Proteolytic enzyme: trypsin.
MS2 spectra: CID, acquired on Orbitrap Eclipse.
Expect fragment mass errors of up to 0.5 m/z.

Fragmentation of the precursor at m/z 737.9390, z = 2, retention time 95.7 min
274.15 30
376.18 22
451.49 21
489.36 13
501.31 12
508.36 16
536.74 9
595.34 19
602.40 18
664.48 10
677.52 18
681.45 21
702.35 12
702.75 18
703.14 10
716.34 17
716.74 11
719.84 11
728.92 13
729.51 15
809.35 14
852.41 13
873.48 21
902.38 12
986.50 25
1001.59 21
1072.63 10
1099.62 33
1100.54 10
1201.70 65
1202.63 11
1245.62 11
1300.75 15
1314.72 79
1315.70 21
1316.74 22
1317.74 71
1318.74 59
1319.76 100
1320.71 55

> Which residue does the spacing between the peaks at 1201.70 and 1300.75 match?
The gap comes to 99.05. The residue that fits is valine (V), residue mass 99.07.

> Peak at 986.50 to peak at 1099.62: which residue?
The observed gap, 113.12, agrees with the residue mass of leucine or isoleucine (L/I), 113.08.

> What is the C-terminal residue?
Arginine, i.e. R.

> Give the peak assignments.
274.15 = y2 +VR, 873.48 = y7, 986.50 = y8 +L, 1099.62 = y9 +L, 376.18 = b1 +(+304.21)-A, 489.36 = b2 +L, 602.40 = b3 +L, 716.34 = b4 +N, 902.38 = b5 +W, 1001.59 = b6 +V, 1072.63 = b7 +A, 1201.70 = b8 +E, 1300.75 = b9 +V, 728.92 = prec-18^2+, 1100.54 = y9 M+1, 1202.63 = b8 M+1

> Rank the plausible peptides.
1. (+304.21)-ALLNWVAEVR, 99%

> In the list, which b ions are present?
b1, b2, b3, b4, b5, b6, b7, b8 and b9.

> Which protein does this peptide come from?
Salicylate hydroxylase (KY5_2781c, A0A291Q7W5), residues 229 to 238.